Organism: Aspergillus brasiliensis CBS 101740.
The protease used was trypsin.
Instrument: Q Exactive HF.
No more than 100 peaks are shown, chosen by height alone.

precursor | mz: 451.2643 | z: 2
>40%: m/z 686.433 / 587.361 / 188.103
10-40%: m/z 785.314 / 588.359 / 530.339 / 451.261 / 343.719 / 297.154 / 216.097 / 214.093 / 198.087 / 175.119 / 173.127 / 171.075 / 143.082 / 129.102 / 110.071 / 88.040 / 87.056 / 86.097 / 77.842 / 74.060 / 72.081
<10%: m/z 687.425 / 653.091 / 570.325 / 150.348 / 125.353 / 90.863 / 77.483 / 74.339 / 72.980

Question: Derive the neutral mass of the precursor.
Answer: Evaluating 2 × (m/z − 1.00728) gives 900.514 Da.

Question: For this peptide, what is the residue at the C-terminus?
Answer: It is arginine (R).

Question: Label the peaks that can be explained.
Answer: y(1) +R at 175.119; y(4) +NLK at 530.339; y(5) +G at 587.361; y(6) +V at 686.433; y(6)^2 at 343.719; b(2) +NT at 216.097; b(2)-H2O at 198.087; b(3)-H2O at 297.154; a(1) at 87.056; a(2) at 188.103; p^2 at 451.261; Imm-V at 72.081; Imm-T at 74.060; Imm-L/I at 86.097; y(5) M+1 at 588.359

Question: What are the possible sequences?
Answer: NTVGNLKR [very strong]

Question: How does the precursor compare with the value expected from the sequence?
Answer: The deviation from the calculated m/z of 451.2643 is -0.1 ppm.

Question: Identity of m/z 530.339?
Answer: The peak at m/z 530.339 belongs to y(4), i.e. the last 4 residues (NLKR), charge 1+.

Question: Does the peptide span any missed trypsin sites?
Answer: Number missed: 1, directly after K7.

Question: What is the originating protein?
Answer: Uncharacterized protein (ASPBRDRAFT_671211, A0A1L9UPN0), residues 62 to 69.